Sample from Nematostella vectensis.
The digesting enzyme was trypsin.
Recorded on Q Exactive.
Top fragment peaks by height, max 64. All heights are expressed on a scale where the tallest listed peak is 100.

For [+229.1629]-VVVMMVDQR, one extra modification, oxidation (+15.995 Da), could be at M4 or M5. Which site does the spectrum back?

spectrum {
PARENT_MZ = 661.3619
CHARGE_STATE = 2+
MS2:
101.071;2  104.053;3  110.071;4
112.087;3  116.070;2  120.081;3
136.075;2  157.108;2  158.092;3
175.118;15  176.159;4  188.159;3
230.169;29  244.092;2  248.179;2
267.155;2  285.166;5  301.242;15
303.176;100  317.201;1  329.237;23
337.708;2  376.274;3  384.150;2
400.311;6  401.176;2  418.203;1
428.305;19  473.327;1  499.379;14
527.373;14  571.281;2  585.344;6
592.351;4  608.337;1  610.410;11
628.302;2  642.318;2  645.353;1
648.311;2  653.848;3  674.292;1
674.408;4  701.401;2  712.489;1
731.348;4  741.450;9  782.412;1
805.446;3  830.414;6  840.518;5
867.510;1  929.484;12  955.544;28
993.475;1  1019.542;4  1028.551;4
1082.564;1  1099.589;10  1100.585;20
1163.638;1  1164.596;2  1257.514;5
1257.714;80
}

The location is M4: [+229.1629]-VVVM[+15.9949]MVDQR. Ion evidence (y5 at 648.311 and b4 at 674.408) fits M4, not M5.

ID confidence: 99%
Assigned peaks:
303.176	y2
230.169	tag ion
955.544	b7-CH4SO
329.237	b1
428.305	b2
175.118	y1
301.242	a1
527.373	b3
499.379	a3
929.484	y8-CH4SO
610.410	b4-CH4SO
741.450	b5-CH4SO
830.414	y7-CH4SO
400.311	a2
285.166	y2-H2O
840.518	b6-CH4SO
674.408	b4
1019.542	b7
731.348	y6-CH4SO
158.092	y1-NH3
104.053	imm(M)
805.446	b5
112.087	imm(R-NH3)
648.311	y5
244.092	DQ internal
101.071	imm(Q)
401.176	y3-NH3
157.108	y1-H2O
418.203	y3
993.475	y8